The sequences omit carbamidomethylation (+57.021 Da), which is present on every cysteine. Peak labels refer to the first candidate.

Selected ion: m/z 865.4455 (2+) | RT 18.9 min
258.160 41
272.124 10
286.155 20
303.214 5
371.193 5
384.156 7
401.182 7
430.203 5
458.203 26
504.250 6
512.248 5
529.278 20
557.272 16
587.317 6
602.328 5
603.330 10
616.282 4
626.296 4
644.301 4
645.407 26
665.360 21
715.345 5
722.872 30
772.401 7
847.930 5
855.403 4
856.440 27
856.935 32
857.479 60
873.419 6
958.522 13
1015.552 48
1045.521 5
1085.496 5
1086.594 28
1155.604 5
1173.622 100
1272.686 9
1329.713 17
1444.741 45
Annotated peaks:
| m/z | ion |
|---|---|
| 1173.622 | y_12 |
| 857.479 | y_8 |
| 1015.552 | y_10 |
| 1444.741 | y_15 |
| 258.160 | a_2 |
| 856.935 | prec-NH3++ |
| 722.872 | y_15++ |
| 1086.594 | y_11 |
| 856.440 | prec-H2O++ |
| 645.407 | y_6 |
| 458.203 | b_4 |
| 665.360 | y_14++ |
| 529.278 | a_5 |
| 286.155 | b_2 |
| 1329.713 | y_14 |
| 557.272 | b_5 |
| 958.522 | y_9 |
| 272.124 | VDG internal |
| 1272.686 | y_13 |
| 401.182 | b_3 |
| 772.401 | y_16++ |
| 873.419 | b_9 |
| 587.317 | y_12++ |
| 715.345 | b_7 |
| 371.193 | VDGV internal |
| 1085.496 | b_11 |
| 1155.604 | y_12-H2O |
| 303.214 | y_2 |
| 855.403 | b_9-H2O |
| 644.301 | b_6 |
| 626.296 | b_6-H2O |
Proposed sequence: WVDGVSAGTPDTGALRK [99%]
Modified residues: none
Formula: C75H120N22O25
Share of listed intensity explained: 93%
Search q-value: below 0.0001
Protein match: Peptidase, U32 family (MXAN_5839, Q1D047)
Stretches of unproven order: P10-D11, T12-L15, R16-K17

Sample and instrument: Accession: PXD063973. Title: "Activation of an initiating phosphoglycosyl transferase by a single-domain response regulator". organism=Myxococcus xanthus DK 1622. Recorded for this sample: strain: DK1622 background; material: cells. Proteins were proteolysed with trypsin. Recorded with HCD fragmentation (instrument: Orbitrap Exploris 480).